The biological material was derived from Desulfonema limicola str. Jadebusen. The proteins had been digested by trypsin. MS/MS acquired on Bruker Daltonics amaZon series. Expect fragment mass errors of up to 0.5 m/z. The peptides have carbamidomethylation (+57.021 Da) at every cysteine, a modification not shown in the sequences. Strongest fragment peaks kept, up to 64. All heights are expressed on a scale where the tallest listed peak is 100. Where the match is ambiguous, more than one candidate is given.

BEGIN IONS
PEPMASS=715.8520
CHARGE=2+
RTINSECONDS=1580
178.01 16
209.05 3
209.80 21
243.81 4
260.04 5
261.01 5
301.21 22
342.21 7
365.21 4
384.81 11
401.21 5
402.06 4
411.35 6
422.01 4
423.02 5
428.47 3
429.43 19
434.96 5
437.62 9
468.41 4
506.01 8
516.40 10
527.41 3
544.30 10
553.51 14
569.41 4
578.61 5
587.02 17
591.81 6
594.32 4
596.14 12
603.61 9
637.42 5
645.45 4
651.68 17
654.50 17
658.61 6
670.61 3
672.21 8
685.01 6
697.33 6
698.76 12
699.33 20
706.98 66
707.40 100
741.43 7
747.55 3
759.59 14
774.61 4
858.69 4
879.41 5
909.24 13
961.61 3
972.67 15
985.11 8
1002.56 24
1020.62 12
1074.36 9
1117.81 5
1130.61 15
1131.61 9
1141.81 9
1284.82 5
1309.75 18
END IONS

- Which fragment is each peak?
  301.21: y3, 429.43: y4, 544.30: y5, 858.69: y8, 972.67: y9, 587.02: y11^2, 651.68: y12^2, 1002.56: b9, 1130.61: b10, 411.35: y4-H2O, 527.41: y5-NH3, 654.50: b6-H2O or y6-H2O, 759.59: y7 or b7, 706.98: prec-H2O^2, 1131.61: b10 iso1

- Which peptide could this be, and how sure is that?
  EEVTNVSQDKPGK
Confidence in the match: 99%

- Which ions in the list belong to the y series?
  y3, y4, y5, y8, y9, y11 and y12.

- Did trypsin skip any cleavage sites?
  It has none.

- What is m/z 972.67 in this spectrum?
  Peak m/z 972.67 -> y9: the last 9 residues (NVSQDKPGK), charge 1+.

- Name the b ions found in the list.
  b9 and b10.